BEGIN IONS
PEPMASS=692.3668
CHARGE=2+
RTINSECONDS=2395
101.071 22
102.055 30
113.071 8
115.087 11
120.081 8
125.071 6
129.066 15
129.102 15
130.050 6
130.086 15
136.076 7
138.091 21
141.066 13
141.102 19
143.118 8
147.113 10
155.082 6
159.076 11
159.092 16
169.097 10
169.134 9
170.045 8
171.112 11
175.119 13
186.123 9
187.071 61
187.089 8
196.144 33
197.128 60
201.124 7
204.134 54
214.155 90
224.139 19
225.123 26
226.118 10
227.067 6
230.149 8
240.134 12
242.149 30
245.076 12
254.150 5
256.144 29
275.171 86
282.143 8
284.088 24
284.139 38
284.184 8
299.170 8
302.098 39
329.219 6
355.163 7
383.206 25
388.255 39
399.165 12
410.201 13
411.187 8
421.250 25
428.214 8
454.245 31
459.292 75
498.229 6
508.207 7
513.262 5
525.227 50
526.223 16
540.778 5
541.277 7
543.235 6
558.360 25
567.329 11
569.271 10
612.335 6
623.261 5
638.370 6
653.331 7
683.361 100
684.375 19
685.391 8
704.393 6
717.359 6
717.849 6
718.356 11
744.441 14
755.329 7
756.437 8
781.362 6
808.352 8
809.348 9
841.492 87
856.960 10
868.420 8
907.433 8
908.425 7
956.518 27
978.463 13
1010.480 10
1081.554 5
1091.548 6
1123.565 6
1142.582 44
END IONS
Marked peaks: no ion series assigned
First choice: no confident match
Precursor neutral mass: 1382.719 Da

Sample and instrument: Experimental condition: method: data-dependent acquisition. Proteins were cut into peptides with trypsin. Fragmentation | HCD.